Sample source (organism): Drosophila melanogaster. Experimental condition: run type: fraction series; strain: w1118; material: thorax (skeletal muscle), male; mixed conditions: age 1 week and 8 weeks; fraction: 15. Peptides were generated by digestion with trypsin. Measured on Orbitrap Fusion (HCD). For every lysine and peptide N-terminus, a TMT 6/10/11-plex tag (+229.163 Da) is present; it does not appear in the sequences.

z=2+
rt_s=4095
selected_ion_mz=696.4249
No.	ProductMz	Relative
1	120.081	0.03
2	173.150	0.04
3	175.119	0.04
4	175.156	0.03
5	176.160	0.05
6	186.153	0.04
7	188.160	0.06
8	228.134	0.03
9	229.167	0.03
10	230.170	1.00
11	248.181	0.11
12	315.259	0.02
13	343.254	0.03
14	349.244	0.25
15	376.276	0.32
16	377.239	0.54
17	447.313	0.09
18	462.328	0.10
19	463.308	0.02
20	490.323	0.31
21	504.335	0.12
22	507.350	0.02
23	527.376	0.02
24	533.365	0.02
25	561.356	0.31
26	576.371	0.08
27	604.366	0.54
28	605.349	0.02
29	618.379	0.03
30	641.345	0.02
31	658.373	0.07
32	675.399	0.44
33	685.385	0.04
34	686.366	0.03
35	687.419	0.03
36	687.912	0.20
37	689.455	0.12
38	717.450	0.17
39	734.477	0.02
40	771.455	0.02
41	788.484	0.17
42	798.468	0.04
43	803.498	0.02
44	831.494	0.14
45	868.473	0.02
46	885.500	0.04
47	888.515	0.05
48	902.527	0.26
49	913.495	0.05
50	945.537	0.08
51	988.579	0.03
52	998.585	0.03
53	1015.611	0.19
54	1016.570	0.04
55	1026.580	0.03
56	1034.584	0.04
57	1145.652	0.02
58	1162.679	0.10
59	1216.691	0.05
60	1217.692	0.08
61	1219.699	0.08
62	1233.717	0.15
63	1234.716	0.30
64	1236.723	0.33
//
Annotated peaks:
m/z 230.170: whole tag
m/z 604.366: b3
m/z 377.239: b1
m/z 675.399: y5
m/z 376.276: y1
m/z 561.356: y4
m/z 490.323: b2
m/z 902.527: y7
m/z 349.244: a1
m/z 687.912: parent-NH3++
m/z 1015.611: y8
m/z 788.484: y6
m/z 717.450: b4
m/z 831.494: b5
m/z 689.455: a4
m/z 504.335: y3
m/z 462.328: a2
m/z 447.313: y2
m/z 945.537: b7
m/z 576.371: a3
m/z 658.373: y5-NH3
m/z 888.515: b6
m/z 885.500: y7-NH3
m/z 1016.570: b8
m/z 228.134: int. LN
m/z 988.579: a8
m/z 120.081: immonium F
m/z 687.419: parent-H2O++
m/z 998.585: y8-NH3
m/z 803.498: a5
m/z 771.455: y6-NH3
Shortlist:
  FLNINGGAK, 99%
Calculated monoisotopic mass: 1390.8338 Da; Mass error: +1.0 ppm; Protein's organism: Drosophila melanogaster; Order taken from the database: none